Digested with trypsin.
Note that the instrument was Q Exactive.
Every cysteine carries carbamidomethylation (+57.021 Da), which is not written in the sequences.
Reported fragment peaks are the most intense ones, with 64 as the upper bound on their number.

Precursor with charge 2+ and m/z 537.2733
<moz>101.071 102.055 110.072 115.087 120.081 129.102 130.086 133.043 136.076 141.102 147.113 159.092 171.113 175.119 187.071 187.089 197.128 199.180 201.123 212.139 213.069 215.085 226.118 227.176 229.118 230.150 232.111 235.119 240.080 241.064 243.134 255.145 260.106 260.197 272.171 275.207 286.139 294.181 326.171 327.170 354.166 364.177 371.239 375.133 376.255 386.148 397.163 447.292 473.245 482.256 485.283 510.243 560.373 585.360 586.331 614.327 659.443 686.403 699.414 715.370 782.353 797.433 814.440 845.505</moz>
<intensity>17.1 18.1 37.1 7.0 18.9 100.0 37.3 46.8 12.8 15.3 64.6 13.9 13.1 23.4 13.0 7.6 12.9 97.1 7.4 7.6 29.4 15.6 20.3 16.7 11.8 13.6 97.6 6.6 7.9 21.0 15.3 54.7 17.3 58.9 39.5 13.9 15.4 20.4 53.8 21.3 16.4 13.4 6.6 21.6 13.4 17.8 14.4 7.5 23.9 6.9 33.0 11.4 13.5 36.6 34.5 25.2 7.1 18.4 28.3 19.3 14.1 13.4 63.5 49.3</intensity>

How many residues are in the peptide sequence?
Residues: 9.

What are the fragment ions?
175.119 y1+ +R | 272.171 y2+ +P | 473.245 y4+ +SN | 586.331 y5+ +L | 699.414 y6+ +I | 814.440 y7+ +D | 260.106 b2+ +CV | 375.133 b3+ +D | 255.145 y2-NH3+ | 133.043 a1+ | 232.111 a2+

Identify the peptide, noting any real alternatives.
1. CVDILSNPR (99%)